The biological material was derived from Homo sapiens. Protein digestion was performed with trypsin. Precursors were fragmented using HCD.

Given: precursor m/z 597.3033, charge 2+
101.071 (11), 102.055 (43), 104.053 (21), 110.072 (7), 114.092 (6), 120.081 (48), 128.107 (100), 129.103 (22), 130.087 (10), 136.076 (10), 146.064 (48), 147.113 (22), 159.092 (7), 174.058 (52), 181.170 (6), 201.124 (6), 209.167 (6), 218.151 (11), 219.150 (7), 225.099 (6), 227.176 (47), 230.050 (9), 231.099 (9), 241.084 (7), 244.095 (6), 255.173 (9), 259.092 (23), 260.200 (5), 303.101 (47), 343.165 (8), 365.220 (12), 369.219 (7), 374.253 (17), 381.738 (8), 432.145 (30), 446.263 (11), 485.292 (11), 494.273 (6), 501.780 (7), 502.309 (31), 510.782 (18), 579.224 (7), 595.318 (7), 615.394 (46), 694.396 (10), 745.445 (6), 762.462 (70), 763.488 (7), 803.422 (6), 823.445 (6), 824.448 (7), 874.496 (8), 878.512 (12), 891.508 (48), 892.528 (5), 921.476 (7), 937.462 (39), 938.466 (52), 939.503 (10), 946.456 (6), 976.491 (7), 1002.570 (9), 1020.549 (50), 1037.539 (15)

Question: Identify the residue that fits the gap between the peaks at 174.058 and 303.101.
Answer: The observed gap, 129.043, agrees with the residue mass of glutamate (E), 129.043.

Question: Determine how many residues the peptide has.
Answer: Length: 9 residues.

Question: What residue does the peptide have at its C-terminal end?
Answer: Lysine (K)

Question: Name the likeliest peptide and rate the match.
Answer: (ac)-MEEFLQRAK
Est. probability: 0.99
Other candidates: none found

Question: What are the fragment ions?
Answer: {"immonium Q": 101.07, "immonium E": 102.06, "immonium M": 104.05, "immonium F": 120.08, "y(1)-H2O": 129.10, "y(1)-NH3": 130.09, "a(1)": 146.06, "y(1)": 147.11, "b(1)": 174.06, "y(2)-NH3": 201.12, "y(2)": 218.15, "int(EE-CO)": 231.10, "int(EE-H2O)": 241.08, "int(EE)": 259.09, "b(2)": 303.10, "y(3)": 374.25, "y(6)²⁺": 381.74, "b(3)": 432.15, "y(7)²⁺": 446.26, "y(4)-NH3": 485.29, "y(8)-H2O²⁺": 501.78, "y(4)": 502.31, "y(8)²⁺": 510.78, "y(5)": 615.39, "y(6)-NH3": 745.45, "y(6)": 762.46, "y(7)": 891.51, "y(8)": 1020.55}

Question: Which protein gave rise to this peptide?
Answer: Protein prune homolog 2 (PRUNE2, Q8WUY3), residues 1 to 9.

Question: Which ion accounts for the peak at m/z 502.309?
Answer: m/z 502.309 is identified as y(4), representing the last 4 residues (QRAK), charge 1+.

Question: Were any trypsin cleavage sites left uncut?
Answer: 1 missed: after R7.